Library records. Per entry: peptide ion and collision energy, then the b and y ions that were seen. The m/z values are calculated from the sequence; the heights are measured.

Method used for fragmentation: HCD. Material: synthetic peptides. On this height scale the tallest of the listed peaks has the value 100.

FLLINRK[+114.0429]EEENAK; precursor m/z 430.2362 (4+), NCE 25
```
- 616.305 ... 100 = y9++
- 672.847 ... 82 = y10++
- 486.595 ... 47 = y11+++
- 261.160 ... 24 = b2
- 448.900 ... 19 = y10+++
- 729.389 ... 16 = y11++
- 524.290 ... 9 = y12+++
- 559.283 ... 9 = y8++
- 590.278 ... 8 = y5
- 461.235 ... 6 = y4
- 147.113 ... 5 = y1
- 332.193 ... 5 = y3
- 218.150 ... 3 = y2
- 374.244 ... 3 = b3
- 719.321 ... 3 = y6
- 411.206 ... 1 = y9+++
```

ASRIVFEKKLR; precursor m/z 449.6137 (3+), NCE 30
```
- 416.298 ... 100 = y3
- 803.441 ... 58 = b7
- 544.393 ... 56 = y4
- 527.330 ... 55 = b5
- 272.700 ... 52 = y4++
- 674.398 ... 45 = b6
- 288.203 ... 35 = y2
- 673.436 ... 33 = y5
- 428.262 ... 23 = b4
- 175.119 ... 21 = y1
- 820.504 ... 20 = y6
- 410.756 ... 19 = y6++
- 638.398 ... 13 = y10++
- 315.178 ... 11 = b3
- 586.861 ... 11 = b10++
- 931.536 ... 10 = b8
- 530.319 ... 8 = b9++
- 337.221 ... 7 = y5++
- 208.653 ... 6 = y3++
- 159.076 ... 5 = b2
- 516.832 ... 5 = y8++
- 214.634 ... 2 = b4++
- 337.703 ... 2 = b6++
```

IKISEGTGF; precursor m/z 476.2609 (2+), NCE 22
```
- 223.108 ... 100 = y2
- 166.086 ... 80 = y1
- 242.186 ... 63 = b2
- 710.336 ... 56 = y7
- 729.414 ... 47 = b7
- 786.436 ... 45 = b8
- 838.430 ... 28 = y8
- 571.345 ... 22 = b5
- 381.177 ... 19 = y4
- 510.219 ... 19 = y5
- 597.251 ... 18 = y6
- 355.270 ... 17 = b3
- 442.302 ... 14 = b4
- 324.155 ... 11 = y3
- 393.721 ... 8 = b8++
- 628.366 ... 8 = b6
- 365.211 ... 2 = b7++
```

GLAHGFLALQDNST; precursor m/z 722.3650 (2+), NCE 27
```
- 767.420 ... 100 = b8
- 880.504 ... 88 = b9
- 662.836 ... 59 = b13++
- 696.383 ... 58 = b7
- 1008.562 ... 56 = b10
- 583.299 ... 32 = b6
- 207.098 ... 27 = y2
- 1123.589 ... 27 = b11
- 564.226 ... 18 = y5
- 1237.632 ... 18 = b12
- 379.209 ... 17 = b4
- 242.150 ... 15 = b3
- 562.298 ... 15 = b11++
- 436.167 ... 10 = y4
- 436.230 ... 10 = b5
- 440.756 ... 10 = b9++
- 619.320 ... 10 = b12++
- 677.310 ... 10 = y6
- 504.785 ... 9 = b10++
- 321.140 ... 7 = y3
- 120.066 ... 6 = y1
- 171.113 ... 5 = b2
- 384.214 ... 5 = b8++
- 748.347 ... 4 = y7
- 861.431 ... 2 = y8
- 1202.580 ... 1 = y11
```

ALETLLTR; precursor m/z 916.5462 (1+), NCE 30
```
- 603.382 ... 100 = y5
- 175.119 ... 94 = y1
- 528.303 ... 53 = b5
- 415.219 ... 51 = b4
- 641.387 ... 22 = b6
- 276.167 ... 18 = y2
- 314.171 ... 16 = b3
- 502.335 ... 15 = y4
- 185.128 ... 12 = b2
```